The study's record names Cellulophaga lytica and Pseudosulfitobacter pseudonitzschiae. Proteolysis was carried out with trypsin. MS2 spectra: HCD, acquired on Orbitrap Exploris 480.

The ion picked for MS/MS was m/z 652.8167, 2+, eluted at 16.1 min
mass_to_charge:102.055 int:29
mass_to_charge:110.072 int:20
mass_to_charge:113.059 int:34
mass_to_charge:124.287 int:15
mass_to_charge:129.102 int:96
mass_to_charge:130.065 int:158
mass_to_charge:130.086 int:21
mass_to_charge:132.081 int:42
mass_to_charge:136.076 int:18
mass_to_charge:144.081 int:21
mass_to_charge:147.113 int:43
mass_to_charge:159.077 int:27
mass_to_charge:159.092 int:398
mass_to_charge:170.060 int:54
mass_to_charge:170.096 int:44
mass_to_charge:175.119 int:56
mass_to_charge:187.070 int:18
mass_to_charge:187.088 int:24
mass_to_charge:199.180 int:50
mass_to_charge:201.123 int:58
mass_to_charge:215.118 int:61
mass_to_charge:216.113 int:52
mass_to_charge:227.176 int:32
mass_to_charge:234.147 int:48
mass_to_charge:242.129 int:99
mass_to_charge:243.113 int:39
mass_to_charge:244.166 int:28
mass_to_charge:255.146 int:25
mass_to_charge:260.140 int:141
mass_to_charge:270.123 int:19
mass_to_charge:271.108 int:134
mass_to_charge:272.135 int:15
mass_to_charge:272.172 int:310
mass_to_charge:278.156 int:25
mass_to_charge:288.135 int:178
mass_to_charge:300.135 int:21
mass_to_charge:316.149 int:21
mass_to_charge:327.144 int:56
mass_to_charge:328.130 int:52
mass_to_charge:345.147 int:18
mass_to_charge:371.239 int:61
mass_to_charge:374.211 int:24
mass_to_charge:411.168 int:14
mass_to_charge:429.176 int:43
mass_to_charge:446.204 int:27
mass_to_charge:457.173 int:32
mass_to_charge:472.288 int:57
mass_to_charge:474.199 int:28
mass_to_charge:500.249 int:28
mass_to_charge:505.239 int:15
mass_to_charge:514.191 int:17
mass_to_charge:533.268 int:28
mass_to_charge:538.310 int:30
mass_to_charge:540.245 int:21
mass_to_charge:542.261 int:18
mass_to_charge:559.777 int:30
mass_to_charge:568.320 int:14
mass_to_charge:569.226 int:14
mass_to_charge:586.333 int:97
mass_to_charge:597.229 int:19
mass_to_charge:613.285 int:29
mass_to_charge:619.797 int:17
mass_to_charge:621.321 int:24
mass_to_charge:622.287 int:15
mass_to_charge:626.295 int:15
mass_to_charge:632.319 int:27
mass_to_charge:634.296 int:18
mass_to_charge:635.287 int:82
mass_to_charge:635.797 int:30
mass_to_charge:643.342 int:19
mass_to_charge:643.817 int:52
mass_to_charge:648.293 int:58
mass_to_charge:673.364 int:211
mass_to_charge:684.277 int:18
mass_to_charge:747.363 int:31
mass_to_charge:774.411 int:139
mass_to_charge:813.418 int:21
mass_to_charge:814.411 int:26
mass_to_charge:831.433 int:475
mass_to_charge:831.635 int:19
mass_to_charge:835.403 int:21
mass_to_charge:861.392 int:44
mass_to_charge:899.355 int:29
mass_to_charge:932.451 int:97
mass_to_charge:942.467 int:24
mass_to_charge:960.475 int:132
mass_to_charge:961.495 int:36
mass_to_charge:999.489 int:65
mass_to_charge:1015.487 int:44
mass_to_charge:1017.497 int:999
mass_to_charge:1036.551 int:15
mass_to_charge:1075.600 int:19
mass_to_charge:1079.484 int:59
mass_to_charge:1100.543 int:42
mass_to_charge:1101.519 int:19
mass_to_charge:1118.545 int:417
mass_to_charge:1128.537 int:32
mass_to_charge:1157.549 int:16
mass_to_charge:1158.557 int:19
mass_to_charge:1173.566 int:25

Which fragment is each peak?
{"y10": 1017.497, "y8": 831.433, "y11": 1118.545, "Imm-W": 159.092, "y2": 272.172, "y6": 673.364, "b2": 288.135, "a2": 260.140, "y7": 774.411, "y9": 960.475, "y5": 586.333, "y10-18": 999.489, "y3": 371.239, "int TV": 201.123, "y4": 472.288, "y1": 175.119, "b3-18": 327.144, "precursor-18^2": 643.817, "y11-18": 1100.543, "y11^2": 559.777, "Imm-E": 102.055, "b4": 474.199, "y10-18^2": 500.249, "a4": 446.204, "int TG": 159.077, "y8-17": 814.411, "y2-17": 255.146, "y9-18": 942.467, "y8-18": 813.418, "y11-17": 1101.519, "b2-18": 270.123, "int GE": 187.070, "y5-18": 568.320}

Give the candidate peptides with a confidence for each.
WTGEGTSNTVPR (99%)
Apparently also in the isolation window: IIM[+15.9949]ANVDSAAER [z=2] - b2 227.176, b3 374.211, y5 533.268, y6 648.293, y7 747.363, y10 1079.484